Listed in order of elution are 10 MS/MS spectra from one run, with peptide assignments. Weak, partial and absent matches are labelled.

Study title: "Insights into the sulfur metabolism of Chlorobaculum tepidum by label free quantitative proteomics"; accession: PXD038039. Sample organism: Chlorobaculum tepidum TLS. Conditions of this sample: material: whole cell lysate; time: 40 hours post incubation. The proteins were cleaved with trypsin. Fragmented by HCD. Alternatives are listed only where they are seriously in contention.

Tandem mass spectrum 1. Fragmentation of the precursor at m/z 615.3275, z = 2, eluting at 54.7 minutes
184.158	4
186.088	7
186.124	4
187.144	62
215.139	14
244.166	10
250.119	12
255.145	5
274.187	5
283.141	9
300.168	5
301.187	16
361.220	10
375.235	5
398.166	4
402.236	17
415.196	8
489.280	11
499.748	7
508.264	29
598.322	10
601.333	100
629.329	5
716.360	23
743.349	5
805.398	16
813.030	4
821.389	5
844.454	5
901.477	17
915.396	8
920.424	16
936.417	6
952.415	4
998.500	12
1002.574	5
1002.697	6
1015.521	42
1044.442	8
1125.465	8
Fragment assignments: 375.24 is y3 +VTR; 601.33 is y5 +PE; 716.36 is y6 +D; 844.45 is y7 +K; 901.48 is y8 +G; 1015.52 is y9 +N; 508.26 is y9^2; 215.14 is b2 +TI; 629.33 is b6; 998.50 is y9-NH3; 499.75 is y9-NH3^2; 187.14 is a2; 301.19 is a3; 186.12 is int GK; 300.17 is int NGK; 415.20 is int NGKD
Possible identities:
#1 TINGKDPEVTR (prob. 0.99)
Formula: C51H88N16O19; Error: -0.6 ppm; Intensity explained: 65%; Backbone bonds with an ion: 6 of 10; Species: Chlorobaculum tepidum; Stretches of unproven order: T1-I2, P7-E8, V9-R11

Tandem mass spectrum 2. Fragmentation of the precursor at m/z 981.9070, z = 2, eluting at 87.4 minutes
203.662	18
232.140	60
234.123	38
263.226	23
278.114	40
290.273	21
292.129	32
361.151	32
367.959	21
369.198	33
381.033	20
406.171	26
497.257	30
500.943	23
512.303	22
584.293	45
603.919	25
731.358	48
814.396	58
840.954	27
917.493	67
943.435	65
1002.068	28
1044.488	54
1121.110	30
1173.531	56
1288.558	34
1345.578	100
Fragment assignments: 232.14 is y2 +GR; 369.20 is y3 +H; 497.26 is y4 +Q; 584.29 is y5 +S; 731.36 is y6 +F; 292.13 is b3 +AGY; 406.17 is b4 +N; 814.40 is y7-CH4SO; 943.44 is y8-CH4SO; 1044.49 is y9-CH4SO; 1173.53 is y10-CH4SO; 1288.56 is y11-CH4SO; 1345.58 is y12-CH4SO
Possible identities:
#1 AGYNFGDETEM(ox)FSQHGR selected as M+1 (prob. 0.90)
Formula: C83H116N24O30S; Intensity explained: 60%; Backbone bonds with an ion: 7 of 16; Species: Chlorobaculum tepidum; Stretches of unproven order: A1-Y3, F5-M11, G16-R17

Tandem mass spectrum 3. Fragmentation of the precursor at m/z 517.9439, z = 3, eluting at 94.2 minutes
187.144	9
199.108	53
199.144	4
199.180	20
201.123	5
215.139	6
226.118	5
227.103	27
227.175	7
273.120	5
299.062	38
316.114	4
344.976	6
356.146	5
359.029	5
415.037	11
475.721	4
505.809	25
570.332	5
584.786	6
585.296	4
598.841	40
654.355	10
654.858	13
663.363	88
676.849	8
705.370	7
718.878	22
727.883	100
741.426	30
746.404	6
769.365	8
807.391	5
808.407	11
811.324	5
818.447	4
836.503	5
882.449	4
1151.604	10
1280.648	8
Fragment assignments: 741.43 is y6; 505.81 is y8^2 +LR; 570.33 is y9^2 +E; 598.84 is y10^2 +G; 663.36 is y11^2 +E; 727.88 is y12^2 +E; 227.10 is b2 +PE; 356.15 is b3 +E; 273.12 is y2-NH3; 654.36 is y11-H2O^2; 718.88 is y12-H2O^2; 199.11 is a2; 199.18 is int LL-CO; 226.12 is int PQ; 227.18 is int LL; 316.11 is int EEG; 654.86 is y11-H2O^2 13C
Possible identities:
#1 PEEGELRPQLLDR (prob. 0.99)
Formula: C66H110N20O23; Error: +3.0 ppm; Intensity explained: 72%; Backbone bonds with an ion: 6 of 12; Stretches of unproven order: L6-R7, P8-R13

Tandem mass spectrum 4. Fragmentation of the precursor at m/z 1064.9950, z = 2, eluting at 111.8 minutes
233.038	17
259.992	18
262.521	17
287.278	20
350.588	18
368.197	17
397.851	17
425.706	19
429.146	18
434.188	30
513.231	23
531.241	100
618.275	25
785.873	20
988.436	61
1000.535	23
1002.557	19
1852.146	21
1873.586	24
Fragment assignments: 434.19 is y4; 531.24 is y5 +P; 618.28 is y6 +S; 988.44 is y9 +PSW; 513.23 is y5-H2O
Possible identities:
#1 LTYSGIYNTQPSWSPN(deam)GDK (prob. 0.50)

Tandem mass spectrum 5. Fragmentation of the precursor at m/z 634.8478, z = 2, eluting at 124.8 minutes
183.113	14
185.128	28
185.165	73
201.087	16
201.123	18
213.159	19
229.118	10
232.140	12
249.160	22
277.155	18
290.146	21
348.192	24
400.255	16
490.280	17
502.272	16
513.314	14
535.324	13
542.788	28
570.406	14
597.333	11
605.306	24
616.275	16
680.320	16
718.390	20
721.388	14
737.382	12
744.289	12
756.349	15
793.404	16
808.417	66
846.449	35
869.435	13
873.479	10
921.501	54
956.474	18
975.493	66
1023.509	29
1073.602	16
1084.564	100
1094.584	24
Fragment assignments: 400.26 is y4; 721.39 is y7 +AD(na)I; 808.42 is y8 +S; 921.50 is y9 +L; 1084.56 is y10 +Y; 542.79 is y10^2; 185.13 is b2 +AI; 348.19 is b3 +Y; 756.35 is b7; 869.44 is b8 +I; 1023.51 is b10 +PG
Possible identities:
#1 AIYLSADIPGVK, carrying a sodium ion in place of a proton (+21.982 Da) at an undetermined site (prob. 0.90)
Species: Chlorobaculum tepidum

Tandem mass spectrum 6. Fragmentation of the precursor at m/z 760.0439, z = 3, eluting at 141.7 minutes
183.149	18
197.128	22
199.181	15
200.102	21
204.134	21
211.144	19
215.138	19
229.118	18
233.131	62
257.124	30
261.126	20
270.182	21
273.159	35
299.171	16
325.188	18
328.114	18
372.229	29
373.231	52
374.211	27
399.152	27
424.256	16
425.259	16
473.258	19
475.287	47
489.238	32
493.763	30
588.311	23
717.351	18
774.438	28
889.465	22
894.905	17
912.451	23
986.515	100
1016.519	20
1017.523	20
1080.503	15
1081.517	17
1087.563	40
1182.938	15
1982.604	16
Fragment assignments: 204.13 is y2 +GK; 475.29 is y5 +SLA; 774.44 is y8 +DAI; 889.47 is y9 +D; 986.52 is y10 +P; 493.76 is y10^2; 1087.56 is y11 +T; 261.13 is b2 +M(ox)I; 374.21 is b3 +L; 489.24 is b4 +D; 588.31 is b5 +V; 717.35 is b6 +E; 197.13 is b2-CH4SO; 233.13 is a2; 215.14 is int IT; 229.12 is int LD; 328.11 is int PDD; 399.15 is int PDDA
Possible identities:
#1 M(ox)ILDVETDGSITPDDAISLAGK selected as M+1 (prob. 0.99)
Formula: C96H161N23O38S; Intensity explained: 55%; Backbone bonds with an ion: 11 of 21; Species: Chlorobaculum tepidum; Stretches of unproven order: M1-I2, T7-I11, D15-I17, S18-A20, G21-K22

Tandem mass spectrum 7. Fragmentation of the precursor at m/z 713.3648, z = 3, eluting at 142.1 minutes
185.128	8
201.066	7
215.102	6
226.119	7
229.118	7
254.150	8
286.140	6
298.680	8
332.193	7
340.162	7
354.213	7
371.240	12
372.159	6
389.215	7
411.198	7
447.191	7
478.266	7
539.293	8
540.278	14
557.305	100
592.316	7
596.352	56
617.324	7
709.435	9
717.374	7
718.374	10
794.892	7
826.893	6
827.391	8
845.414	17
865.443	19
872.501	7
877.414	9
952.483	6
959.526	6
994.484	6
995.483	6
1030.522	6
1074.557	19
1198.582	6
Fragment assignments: 617.32 is y5; 718.37 is y6 +T; 865.44 is y7 +F; 994.48 is y8 +E; 1030.52 is b9; 995.48 is y8 13C
Possible identities:
#1 AMLKTEQIDLEFTEEAIR selected as M+1 (prob. 0.90)
Formula: C93H153N23O32S; Intensity explained: 12%; Backbone bonds with an ion: 5 of 17; Species: Chlorobaculum tepidum; Stretches of unproven order: A1-D9, E14-R18

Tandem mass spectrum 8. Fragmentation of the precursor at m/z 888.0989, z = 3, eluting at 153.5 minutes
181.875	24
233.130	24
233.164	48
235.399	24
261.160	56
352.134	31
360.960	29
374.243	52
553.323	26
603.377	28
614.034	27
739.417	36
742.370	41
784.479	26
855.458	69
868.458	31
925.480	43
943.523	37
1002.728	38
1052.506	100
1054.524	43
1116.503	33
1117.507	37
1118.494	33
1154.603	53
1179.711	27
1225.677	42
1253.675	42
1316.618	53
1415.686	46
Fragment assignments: 1116.50 is y8; 742.37 is b6; 855.46 is b7 +L; 1154.60 is b10 +IEG; 1253.68 is b11 +V; 1052.51 is y8-CH4SO; 1225.68 is a11; 1117.51 is y8 13C
Possible identities:
#1 LREDVELIEGVYEPYELEM(ox)YR selected as M+1 (prob. 0.90)
Formula: C119H181N27O40S; Intensity explained: 35%; Backbone bonds with an ion: 5 of 20; Species: Chlorobaculum tepidum; Stretches of unproven order: L1-E6, I8-G10, Y12-E13, P14-R21

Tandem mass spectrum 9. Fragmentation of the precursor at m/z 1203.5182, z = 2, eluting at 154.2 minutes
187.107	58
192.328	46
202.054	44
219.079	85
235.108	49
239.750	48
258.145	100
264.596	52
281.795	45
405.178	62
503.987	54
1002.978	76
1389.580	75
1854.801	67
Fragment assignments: 1389.58 is y12; 187.11 is b2 +SV; 258.15 is b3 +A; 405.18 is b4 +M(ox)
Possible identities:
#1 SVAM(ox)FPFGYFADNSETDYEAK selected as M+1 (prob. 0.60)

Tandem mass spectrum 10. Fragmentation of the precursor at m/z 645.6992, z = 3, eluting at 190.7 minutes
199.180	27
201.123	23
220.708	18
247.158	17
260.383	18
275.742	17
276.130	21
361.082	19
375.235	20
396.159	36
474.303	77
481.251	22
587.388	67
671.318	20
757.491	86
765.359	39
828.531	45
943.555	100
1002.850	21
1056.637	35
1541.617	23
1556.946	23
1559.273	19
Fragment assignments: 375.24 is y3 +TVR; 474.30 is y4 +V; 587.39 is y5 +L; 757.49 is y7 +GL; 828.53 is y8 +A; 943.56 is y9 +D; 1056.64 is y10 +L; 396.16 is b3 +TM(ox)F; 765.36 is b6 +IQQ; 201.12 is int VT
Possible identities:
#1 TM(ox)FIQQLLDAGLLVTVR selected as M+1 (prob. 0.99)
Formula: C87H148N22O25S; Intensity explained: 66%; Backbone bonds with an ion: 9 of 16; Species: Chlorobaculum tepidum; Stretches of unproven order: T1-F3, I4-Q6, G11-L12, T15-R17